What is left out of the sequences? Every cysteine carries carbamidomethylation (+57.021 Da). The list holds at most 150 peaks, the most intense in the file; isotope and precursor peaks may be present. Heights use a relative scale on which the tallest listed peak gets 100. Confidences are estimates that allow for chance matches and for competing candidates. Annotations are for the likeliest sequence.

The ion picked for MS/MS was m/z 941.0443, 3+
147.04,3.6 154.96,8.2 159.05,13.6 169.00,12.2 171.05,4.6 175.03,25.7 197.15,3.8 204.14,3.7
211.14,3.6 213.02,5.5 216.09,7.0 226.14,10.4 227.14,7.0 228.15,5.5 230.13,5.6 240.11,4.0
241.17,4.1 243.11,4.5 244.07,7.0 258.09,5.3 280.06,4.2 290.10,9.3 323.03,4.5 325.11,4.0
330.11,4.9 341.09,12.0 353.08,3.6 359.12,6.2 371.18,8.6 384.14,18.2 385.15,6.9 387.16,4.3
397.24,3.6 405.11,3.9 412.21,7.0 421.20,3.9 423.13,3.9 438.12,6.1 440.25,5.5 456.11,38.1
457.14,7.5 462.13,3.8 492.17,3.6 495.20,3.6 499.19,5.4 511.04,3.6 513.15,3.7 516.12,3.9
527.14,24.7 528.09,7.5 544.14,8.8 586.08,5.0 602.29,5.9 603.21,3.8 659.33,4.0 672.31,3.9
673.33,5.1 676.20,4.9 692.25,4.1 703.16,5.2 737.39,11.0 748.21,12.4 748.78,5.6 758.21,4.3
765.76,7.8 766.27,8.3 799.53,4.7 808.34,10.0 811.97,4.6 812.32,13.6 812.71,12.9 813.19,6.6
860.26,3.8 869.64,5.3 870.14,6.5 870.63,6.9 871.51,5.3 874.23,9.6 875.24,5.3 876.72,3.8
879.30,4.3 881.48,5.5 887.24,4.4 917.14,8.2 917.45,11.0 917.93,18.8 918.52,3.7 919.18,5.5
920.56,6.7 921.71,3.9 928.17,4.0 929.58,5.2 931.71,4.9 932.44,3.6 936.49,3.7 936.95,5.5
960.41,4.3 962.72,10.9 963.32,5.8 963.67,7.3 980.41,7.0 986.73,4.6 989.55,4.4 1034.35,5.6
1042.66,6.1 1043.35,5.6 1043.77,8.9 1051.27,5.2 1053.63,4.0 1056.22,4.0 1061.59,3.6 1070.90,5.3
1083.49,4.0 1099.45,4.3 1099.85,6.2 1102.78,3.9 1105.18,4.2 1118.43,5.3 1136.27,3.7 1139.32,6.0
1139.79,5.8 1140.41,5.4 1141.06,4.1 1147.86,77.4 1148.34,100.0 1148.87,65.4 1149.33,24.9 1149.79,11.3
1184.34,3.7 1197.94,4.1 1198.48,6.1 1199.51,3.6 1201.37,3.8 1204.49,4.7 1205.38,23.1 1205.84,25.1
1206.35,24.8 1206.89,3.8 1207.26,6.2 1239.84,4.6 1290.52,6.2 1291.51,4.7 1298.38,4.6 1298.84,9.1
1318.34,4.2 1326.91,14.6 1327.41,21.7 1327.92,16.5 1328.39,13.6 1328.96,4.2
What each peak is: 159.05 (imm(W)), 169.00 (b2), 175.03 (y1), 226.14 (b3), 290.10 (y2), 384.14 (a4), 412.21 (b4), 516.12 (y4), 527.14 (b5), 528.09 (b5 13C), 676.20 (y5), 737.39 (b7), 748.21 (y12²⁺), 812.32 (y13²⁺), 874.23 (y7), 875.24 (y7 13C), 917.45 (y22³⁺), 962.72 (y15²⁺), 1034.35 (y8), 1083.49 (b9), 1148.34 (y18²⁺), 1198.48 (b10), 1199.51 (b10 13C), 1205.84 (y19²⁺), 1298.84 (y20²⁺), 1326.91 (y21²⁺)
Likeliest peptide: APGWDPLCWDECRGSCPTCPEDR
Est. probability: 0.99
Formula: C116H169N35O40S4
Calculated monoisotopic mass: 2820.1149 Da
Error: -1.4 ppm
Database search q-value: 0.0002
From protein: IgGFc-binding protein (FCGBP, Q9Y6R7)
Taxon: Homo sapiens
Observed mass: 2820.111 Da
Order not fixed by the main ion series: P6-L7, C12-S15, P17-T18, P20-E21

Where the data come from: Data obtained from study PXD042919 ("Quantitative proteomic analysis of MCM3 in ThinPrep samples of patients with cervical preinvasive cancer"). Species: Homo sapiens. Conditions of this sample: material: cervical cytology cells (ThinPrep liquid-based sample); method: Orbitrap Fusion Lumos, DDA. Peptides were produced with trypsin as the protease. MS2 resolution: low (0.5 m/z tolerance).